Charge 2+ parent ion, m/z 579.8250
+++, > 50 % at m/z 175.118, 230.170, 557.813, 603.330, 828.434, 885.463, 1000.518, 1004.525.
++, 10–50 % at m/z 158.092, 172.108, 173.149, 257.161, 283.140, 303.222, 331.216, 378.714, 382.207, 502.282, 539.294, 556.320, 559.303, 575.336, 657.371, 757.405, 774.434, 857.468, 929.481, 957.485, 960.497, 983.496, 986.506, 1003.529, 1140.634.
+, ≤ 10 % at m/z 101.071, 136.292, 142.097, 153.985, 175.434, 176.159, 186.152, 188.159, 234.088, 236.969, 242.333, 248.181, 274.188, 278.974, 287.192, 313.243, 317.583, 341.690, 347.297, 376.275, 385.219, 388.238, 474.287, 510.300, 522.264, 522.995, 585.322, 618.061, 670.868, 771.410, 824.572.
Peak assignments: 175.118 y1, 274.188 y2, 556.320 y5, 657.371 y6, 771.410 y7, 828.434 y8, 331.216 b1, 388.238 b2, 502.282 b3, 603.330 b4, 757.405 b6, 885.463 b7, 158.092 y1-NH3, 257.161 y2-NH3, 385.219 y3-NH3, 539.294 y5-NH3, 585.322 b4-H2O, 303.222 a1, 474.287 a3, 575.336 a4, 857.468 a7, 283.140 PGQ internal, 382.207 PGQV internal, 101.071 imm. Q, 230.170 tag ion
Potential peptides:
  [+229.1629]-TGNTPGQVR	99%
Modifications: a TMT 6/10/11-plex tag on the N-terminus; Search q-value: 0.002; Termini: one end was not made by the enzyme

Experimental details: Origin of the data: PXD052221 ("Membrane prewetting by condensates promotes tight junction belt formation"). The sample was obtained from Canis lupus familiaris. Digest: trypsin. Measurements were performed with Orbitrap Fusion Lumos as the instrument.